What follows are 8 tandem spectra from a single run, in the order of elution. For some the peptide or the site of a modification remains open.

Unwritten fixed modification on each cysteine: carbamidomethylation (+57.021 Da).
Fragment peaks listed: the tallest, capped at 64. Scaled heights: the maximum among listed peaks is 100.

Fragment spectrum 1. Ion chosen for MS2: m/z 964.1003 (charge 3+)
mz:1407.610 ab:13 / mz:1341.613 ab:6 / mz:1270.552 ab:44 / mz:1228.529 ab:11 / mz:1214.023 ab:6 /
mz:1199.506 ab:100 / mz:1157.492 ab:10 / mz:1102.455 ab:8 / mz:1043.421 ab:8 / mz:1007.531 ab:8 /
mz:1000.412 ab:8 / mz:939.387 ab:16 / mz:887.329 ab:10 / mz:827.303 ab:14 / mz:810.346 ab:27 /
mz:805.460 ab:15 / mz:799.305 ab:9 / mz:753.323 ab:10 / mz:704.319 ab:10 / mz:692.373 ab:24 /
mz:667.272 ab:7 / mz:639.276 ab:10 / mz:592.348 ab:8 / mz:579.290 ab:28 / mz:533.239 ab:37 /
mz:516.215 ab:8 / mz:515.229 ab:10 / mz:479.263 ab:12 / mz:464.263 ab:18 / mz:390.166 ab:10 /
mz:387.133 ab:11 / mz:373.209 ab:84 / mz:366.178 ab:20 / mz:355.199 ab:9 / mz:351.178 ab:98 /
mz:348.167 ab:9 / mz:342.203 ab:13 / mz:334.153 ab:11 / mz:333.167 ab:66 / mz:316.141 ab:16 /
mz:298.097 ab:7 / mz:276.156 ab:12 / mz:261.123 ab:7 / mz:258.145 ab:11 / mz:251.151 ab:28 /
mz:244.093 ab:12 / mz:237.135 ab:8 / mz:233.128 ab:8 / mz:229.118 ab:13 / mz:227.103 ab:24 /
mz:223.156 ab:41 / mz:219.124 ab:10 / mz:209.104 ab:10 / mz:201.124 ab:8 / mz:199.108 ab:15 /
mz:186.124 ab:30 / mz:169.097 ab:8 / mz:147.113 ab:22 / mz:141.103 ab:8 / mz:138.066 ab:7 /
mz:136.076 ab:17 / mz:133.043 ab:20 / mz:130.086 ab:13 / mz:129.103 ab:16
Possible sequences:
* NVHIDLLSDQTSCHAPYEGGYCPEK, probability 99%
Monoisotopic mass: 2889.2698 Da
Protein: Urocanate hydratase (hutU, Q73JG9)
Interpreted peaks: y1-18 129.103, y1-17 130.086, immonium C(cam) 133.043, immonium Y 136.076, int(AP-28) 141.103, y1 147.113, int(AP) 169.097, a2 186.124, int(PE-28) 199.108, int(LS) 201.124, int(HA) 209.104, int(HI-28) 223.156, int(PE) 227.103, int(ID) 229.118, int(PY-28) 233.128, int(VH) 237.135, int(DQ) 244.093, int(HI) 251.151, y2-18 258.145, int(PY) 261.123, y2 276.156, int(CH) 298.097, b3-18 333.167, b3-17 334.153, int(IDL) 342.203, b3 351.178, y3-18 355.199, int(HID) 366.178, y3 373.209, int(CPE) 387.133, int(PYE) 390.166, b4 464.263, int(HIDL) 479.263, y4-18 515.229, y4-17 516.215, y4 533.239, b5 579.290, int(PYEGGY) 667.272, b6 692.373, y6 753.323, b7 805.460, y7 810.346, y8 939.387, y18^2+ 1043.421, y9 1102.455, y10 1199.506, y21^2+ 1214.023, y11 1270.552, y12 1407.610

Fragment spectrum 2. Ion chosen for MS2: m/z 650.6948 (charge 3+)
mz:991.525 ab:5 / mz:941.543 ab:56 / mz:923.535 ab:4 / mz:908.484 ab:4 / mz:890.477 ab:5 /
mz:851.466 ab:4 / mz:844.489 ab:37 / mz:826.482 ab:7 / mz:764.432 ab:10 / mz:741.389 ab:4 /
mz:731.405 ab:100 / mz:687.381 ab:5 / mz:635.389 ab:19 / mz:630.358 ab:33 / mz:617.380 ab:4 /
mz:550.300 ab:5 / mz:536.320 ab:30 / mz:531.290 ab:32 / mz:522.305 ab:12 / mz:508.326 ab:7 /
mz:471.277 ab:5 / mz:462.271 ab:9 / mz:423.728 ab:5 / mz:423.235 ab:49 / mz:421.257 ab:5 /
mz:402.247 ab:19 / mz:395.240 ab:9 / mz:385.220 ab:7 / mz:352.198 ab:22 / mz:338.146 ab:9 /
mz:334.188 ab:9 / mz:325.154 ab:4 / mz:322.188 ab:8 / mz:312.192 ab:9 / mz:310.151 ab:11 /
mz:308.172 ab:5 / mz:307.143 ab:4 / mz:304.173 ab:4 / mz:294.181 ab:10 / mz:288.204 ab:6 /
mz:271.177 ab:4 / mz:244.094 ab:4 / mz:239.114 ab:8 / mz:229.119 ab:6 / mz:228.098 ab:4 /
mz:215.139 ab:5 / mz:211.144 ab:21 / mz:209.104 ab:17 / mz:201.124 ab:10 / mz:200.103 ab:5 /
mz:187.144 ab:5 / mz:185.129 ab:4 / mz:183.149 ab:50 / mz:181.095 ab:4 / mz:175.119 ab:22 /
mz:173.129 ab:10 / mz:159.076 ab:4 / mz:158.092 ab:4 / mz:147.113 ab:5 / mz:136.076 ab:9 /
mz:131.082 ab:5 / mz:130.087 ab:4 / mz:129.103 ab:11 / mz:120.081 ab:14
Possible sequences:
* ITHALVESGTPLTVENLR, probability 99%
Monoisotopic mass: 1949.0582 Da
Protein: Oligopeptidase F (pepF, Q73JD6)
Interpreted peaks: int(GT-28) 131.082, y1-17 158.092, int(GT) 159.076, int(TV-28) 173.129, y1 175.119, int(PL-28) 183.149, int(AL) 185.129, a2 187.144, int(TV) 201.124, int(HA) 209.104, int(PL) 211.144, b2 215.139, int(VE) 229.119, int(TH) 239.114, int(EN) 244.094, y2-17 271.177, y2 288.204, int(TPL-18) 294.181, int(THA) 310.151, int(TPL) 312.192, int(HAL) 322.188, b3-18 334.188, b3 352.198, y3-17 385.220, a4 395.240, y3 402.247, int(HALV) 421.257, b4 423.235, y8-18^2+ 462.271, y8^2+ 471.277, a5 508.326, y4 531.290, b5 536.320, b6-18 617.380, y5 630.358, b6 635.389, y6 731.405, b7 764.432, y7-18 826.482, y7 844.489, b8 851.466, b9-18 890.477, b9 908.484, y8-18 923.535, y8 941.543, b10-18 991.525

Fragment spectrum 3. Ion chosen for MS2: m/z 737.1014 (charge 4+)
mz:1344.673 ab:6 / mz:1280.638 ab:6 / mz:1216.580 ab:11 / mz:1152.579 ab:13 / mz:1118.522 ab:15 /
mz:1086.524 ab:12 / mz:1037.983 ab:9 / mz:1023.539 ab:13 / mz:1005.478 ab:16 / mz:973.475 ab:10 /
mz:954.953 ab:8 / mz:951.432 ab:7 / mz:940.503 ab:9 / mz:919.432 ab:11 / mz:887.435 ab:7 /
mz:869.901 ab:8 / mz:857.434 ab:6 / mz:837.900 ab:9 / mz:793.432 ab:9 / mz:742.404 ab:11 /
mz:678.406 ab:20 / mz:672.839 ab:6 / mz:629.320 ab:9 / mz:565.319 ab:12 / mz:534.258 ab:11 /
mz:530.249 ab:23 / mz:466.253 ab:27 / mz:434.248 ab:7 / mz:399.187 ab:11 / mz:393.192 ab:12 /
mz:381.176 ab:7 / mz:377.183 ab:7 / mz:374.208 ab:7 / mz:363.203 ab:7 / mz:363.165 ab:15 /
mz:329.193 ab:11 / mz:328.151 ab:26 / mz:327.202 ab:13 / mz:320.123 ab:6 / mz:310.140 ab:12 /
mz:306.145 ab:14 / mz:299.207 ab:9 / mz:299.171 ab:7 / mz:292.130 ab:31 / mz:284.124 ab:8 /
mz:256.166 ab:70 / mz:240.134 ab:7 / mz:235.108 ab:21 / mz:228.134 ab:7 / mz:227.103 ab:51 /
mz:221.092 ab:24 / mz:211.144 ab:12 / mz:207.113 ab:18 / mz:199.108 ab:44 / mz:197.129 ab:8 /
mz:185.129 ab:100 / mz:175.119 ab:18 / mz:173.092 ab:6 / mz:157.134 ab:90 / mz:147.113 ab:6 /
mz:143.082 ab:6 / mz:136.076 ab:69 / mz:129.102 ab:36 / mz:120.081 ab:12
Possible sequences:
* ALAAYGVPETAYSNEKEM(ox)FDLVHAM(ox)R, probability 90%
Monoisotopic mass: 2944.3735 Da
Protein: Fructose-bisphosphate aldolase class 1 (fda, Q73QV3)
Interpreted peaks: immonium F 120.081, immonium Y 136.076, int(AA) 143.082, a2 157.134, int(TA) 173.092, y1 175.119, b2 185.129, int(VP) 197.129, int(PE-28) 199.108, int(AY-28) 207.113, int(YG) 221.092, int(PE) 227.103, int(AY) 235.108, b3 256.166, int(AYG) 292.130, a4 299.207, int(AAY) 306.145, int(PET-18) 310.140, b4 327.202, int(PET) 328.151, y3-64 329.193, int(AAYG) 363.165, y3 393.192, int(PETA) 399.187, y4-64 466.253, y4 530.249, y5-64 565.319, y5 629.320, y6-64 678.406, y6 742.404, y7-64 793.432, y14-64^2+ 837.900, y7 857.434, y14^2+ 869.901, y15-64^2+ 919.432, y8-64 940.503, y15^2+ 951.432, y10-64 1216.580, y11-64 1344.673

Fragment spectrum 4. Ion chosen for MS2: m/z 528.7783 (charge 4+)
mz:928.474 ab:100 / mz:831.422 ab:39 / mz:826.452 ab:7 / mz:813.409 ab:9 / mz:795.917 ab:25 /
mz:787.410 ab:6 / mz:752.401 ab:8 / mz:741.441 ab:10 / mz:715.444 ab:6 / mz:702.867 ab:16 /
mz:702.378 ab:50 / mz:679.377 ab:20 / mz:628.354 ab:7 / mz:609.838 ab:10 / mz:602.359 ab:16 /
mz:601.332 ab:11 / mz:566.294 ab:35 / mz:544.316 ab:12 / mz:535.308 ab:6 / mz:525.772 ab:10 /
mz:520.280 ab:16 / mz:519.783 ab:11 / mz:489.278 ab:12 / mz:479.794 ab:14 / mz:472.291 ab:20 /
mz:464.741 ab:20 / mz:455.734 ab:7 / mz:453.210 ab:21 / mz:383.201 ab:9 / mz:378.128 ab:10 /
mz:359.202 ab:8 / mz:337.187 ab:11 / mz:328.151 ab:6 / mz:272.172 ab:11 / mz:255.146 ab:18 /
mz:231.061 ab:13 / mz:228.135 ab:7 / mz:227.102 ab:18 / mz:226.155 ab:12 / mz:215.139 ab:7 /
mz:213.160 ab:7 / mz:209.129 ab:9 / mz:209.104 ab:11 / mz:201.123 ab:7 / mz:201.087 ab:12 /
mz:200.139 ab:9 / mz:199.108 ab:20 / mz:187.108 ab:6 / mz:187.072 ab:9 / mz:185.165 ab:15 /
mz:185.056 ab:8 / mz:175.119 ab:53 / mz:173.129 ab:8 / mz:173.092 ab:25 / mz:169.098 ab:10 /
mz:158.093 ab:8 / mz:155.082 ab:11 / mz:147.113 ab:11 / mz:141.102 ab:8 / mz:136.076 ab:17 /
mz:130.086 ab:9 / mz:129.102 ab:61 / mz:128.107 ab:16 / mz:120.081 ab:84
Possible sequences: no reliable match

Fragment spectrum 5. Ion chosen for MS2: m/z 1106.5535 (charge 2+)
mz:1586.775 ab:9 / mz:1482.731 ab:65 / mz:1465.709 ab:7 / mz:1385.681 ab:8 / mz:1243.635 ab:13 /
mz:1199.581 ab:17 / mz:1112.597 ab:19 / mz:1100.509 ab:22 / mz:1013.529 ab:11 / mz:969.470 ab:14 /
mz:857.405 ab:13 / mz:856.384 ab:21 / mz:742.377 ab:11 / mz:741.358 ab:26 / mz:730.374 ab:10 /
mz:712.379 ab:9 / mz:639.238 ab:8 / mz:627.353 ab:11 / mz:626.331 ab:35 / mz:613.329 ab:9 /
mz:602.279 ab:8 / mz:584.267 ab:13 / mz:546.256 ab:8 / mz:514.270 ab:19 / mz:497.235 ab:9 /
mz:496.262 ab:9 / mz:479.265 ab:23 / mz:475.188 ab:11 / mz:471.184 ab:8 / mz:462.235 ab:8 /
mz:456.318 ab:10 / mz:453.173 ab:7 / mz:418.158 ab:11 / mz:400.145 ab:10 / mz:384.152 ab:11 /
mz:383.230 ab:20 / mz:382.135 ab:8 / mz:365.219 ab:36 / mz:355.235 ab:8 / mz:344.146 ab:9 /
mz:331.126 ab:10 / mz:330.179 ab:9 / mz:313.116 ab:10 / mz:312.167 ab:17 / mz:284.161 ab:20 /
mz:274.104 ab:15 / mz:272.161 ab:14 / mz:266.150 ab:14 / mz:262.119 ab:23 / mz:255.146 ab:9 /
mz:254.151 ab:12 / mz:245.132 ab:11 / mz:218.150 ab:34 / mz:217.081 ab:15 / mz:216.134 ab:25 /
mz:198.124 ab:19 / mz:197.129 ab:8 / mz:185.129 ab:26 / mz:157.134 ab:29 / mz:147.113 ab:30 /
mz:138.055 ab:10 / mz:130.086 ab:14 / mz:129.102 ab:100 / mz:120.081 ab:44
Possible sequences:
* ALSEGGSKPSVVMIDDFNFAK, probability 99%
Monoisotopic mass: 2211.0882 Da
Protein: KaiC-like domain-containing protein (TDE_1050, Q73NV2)
Interpreted peaks: immonium F 120.081, y1-18 129.102, y1-17 130.086, y1 147.113, a2 157.134, b2 185.129, int(SK-18) 198.124, int(SK) 216.134, int(SE) 217.081, y2 218.150, int(MI) 245.132, b3-18 254.151, int(FN) 262.119, int(PSV-18) 266.150, b3 272.161, int(SEG) 274.104, int(PSV) 284.161, int(GGSK) 330.179, int(SEGG) 331.126, int(IDD) 344.146, y3 365.219, int(PSVV) 383.230, y4-17 462.235, int(MIDD) 475.188, y4 479.265, b6-18 497.235, int(PSVVM) 514.270, b7-18 584.267, b7 602.279, y5 626.331, int(PSVVMI) 627.353, b8 730.374, y6 741.358, y7 856.384, y8 969.470, b11 1013.529, y9 1100.509, b12 1112.597, y10 1199.581, b13 1243.635, y12 1385.681, y13-17 1465.709, y13 1482.731, b16 1586.775

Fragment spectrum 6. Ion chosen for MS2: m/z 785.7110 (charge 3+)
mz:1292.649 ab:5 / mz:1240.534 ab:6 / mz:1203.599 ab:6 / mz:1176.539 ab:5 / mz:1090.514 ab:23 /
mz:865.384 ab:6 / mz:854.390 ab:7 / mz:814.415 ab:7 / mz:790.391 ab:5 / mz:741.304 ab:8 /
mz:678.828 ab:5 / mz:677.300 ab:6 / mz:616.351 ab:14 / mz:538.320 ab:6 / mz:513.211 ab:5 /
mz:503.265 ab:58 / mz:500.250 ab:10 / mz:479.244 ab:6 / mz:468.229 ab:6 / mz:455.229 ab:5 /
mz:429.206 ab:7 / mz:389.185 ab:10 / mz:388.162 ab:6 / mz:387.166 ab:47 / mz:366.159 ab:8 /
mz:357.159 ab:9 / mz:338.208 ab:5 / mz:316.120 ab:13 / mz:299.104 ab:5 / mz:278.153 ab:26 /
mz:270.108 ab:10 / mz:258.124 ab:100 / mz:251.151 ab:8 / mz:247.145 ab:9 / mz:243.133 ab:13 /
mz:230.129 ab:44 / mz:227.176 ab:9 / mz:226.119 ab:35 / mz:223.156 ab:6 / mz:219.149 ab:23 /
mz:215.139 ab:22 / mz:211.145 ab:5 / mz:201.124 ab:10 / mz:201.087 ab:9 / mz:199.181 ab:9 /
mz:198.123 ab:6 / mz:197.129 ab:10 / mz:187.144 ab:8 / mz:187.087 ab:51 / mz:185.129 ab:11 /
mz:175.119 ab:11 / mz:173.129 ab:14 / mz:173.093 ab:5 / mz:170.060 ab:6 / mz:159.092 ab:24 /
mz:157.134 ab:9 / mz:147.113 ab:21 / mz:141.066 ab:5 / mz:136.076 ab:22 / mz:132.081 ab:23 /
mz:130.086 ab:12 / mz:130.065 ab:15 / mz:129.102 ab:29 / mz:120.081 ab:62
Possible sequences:
* AWEILAEDAPMHIM(ox)DIPQMK, probability 45%
* AWEILAEDAPM(ox)HIMDIPQMK, probability 40%
Protein: (R)-2-hydroxyglutaryl-CoA dehydratase, beta subunit, putative (TDE_0389, Q73QQ4)
Interpreted peaks (top candidate): y1-18 129.102, y1-17 130.086, y1 147.113, immonium W 159.092, a2 230.129, b2 258.124, y2 278.153, int(PQM) 357.159, int(PMH) 366.159, b3 387.166, y3-17 389.185, int(PMHI) 479.244, b4 500.250, y4 503.265, int(HIM(ox)D) 513.211, y5 616.351, y11^2+ 678.828, int(PMHIM(ox)D) 741.304, y7-64 814.415, y11-64 1292.649

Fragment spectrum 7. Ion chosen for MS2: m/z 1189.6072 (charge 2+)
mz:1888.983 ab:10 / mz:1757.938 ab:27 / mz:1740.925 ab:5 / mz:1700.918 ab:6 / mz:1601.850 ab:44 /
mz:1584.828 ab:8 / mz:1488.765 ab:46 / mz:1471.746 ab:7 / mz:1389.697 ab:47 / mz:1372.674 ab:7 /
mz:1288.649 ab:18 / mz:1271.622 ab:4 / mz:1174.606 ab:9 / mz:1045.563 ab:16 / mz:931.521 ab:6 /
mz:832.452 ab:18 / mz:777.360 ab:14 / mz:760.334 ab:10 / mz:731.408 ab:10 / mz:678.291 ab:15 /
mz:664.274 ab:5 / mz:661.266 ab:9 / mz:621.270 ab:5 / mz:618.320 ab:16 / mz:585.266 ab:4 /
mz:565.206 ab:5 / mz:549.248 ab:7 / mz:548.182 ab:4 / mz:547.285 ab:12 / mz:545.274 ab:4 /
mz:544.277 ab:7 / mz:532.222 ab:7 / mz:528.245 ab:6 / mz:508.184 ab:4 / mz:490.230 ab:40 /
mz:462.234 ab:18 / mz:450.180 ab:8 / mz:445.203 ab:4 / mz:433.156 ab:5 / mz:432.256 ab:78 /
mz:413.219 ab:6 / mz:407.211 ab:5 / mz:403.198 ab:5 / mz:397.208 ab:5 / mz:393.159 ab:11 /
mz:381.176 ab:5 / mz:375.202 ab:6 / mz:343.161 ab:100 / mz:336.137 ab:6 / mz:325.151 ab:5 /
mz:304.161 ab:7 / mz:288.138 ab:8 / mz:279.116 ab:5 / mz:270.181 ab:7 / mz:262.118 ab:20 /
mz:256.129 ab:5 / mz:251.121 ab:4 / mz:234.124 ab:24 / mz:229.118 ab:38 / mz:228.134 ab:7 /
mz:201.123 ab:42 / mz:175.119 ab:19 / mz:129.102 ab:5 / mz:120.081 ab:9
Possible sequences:
* DINFMGVIVTNENVTLADKER, probability 99%
Monoisotopic mass: 2377.1948 Da
Protein: Glycine reductase complex proprotein GrdE2 (grdE-2, Q73KU7)
Interpreted peaks: immonium F 120.081, y1 175.119, a2 201.123, int(IN) 228.134, b2 229.118, int(NF-28) 234.124, int(FM-28) 251.121, int(NF) 262.118, int(GVI) 270.181, int(FM) 279.116, int(MGV) 288.138, y2 304.161, b3-18 325.151, int(FMG) 336.137, b3 343.161, int(INF) 375.202, int(NFM) 393.159, y3 432.256, int(NFMG) 450.180, a4 462.234, b4 490.230, y4 547.285, y5 618.320, b5 621.270, b6-17 661.266, b6 678.291, y6 731.408, b7-17 760.334, b7 777.360, y7 832.452, y8 931.521, y9 1045.563, y10 1174.606, y11-17 1271.622, y11 1288.649, y12-17 1372.674, y12 1389.697, y13-17 1471.746, y13 1488.765, y14-17 1584.828, y14 1601.850, y15 1700.918, y16-17 1740.925, y16 1757.938, y17 1888.983

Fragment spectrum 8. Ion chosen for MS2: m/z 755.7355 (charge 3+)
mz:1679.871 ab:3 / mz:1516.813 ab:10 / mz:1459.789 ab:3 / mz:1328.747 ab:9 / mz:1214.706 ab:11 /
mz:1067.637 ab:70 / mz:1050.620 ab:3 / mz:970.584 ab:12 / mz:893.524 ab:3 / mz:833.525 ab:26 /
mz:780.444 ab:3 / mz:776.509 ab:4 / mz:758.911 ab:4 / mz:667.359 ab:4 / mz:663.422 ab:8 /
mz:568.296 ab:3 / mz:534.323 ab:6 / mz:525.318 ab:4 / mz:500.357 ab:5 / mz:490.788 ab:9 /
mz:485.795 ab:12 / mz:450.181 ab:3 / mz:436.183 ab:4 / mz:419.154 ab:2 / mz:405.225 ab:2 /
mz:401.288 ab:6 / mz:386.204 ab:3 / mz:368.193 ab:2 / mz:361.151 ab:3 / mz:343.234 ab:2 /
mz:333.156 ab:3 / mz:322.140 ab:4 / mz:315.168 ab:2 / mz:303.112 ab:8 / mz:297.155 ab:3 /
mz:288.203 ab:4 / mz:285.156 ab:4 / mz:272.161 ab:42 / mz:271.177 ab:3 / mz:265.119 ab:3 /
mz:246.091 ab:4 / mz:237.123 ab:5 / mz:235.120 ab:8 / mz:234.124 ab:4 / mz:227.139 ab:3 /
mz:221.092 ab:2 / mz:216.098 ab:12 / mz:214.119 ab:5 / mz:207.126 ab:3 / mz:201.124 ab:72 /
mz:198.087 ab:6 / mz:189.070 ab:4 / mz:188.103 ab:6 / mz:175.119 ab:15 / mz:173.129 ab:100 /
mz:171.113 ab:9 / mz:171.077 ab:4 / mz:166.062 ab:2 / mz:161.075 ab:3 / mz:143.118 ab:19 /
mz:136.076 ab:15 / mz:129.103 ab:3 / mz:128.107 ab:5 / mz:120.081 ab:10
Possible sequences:
* SIAVNTYGMNFPHGLYVLLR, probability 98%
Monoisotopic mass: 2264.1776 Da
Protein: Flagellar filament outer layer protein (flaA, Q73M00)
Interpreted peaks: immonium F 120.081, immonium Y 136.076, int(AV-28) 143.118, int(GM-28) 161.075, int(AV) 171.113, a2 173.129, y1 175.119, int(NT-28) 188.103, int(GM) 189.070, int(NT-18) 198.087, b2 201.124, int(PH-28) 207.126, int(VN) 214.119, int(NT) 216.098, int(YG) 221.092, int(PH) 235.120, int(TY-28) 237.123, int(MN) 246.091, int(TY) 265.119, y2-17 271.177, b3 272.161, int(AVN) 285.156, y2 288.203, int(VNT-18) 297.155, int(GMN) 303.112, int(VNT) 315.168, int(TYG) 322.140, int(AVNT) 386.204, y3 401.288, int(PHGL) 405.225, int(NTYG) 436.183, int(GMNF) 450.181, y8^2+ 485.795, y4 500.357, y9^2+ 534.323, y5 663.422, int(PHGLYV) 667.359, y13^2+ 758.911, y6 776.509, y7 833.525, y8 970.584, y9-17 1050.620, y9 1067.637, y10 1214.706, y11 1328.747, y12 1459.789, y13 1516.813, y14 1679.871

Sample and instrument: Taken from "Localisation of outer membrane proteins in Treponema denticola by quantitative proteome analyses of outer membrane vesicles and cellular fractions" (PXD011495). The sample material stems from Treponema denticola ATCC 35405. For digestion, trypsin was used. MS2 spectra: HCD, acquired on Q Exactive.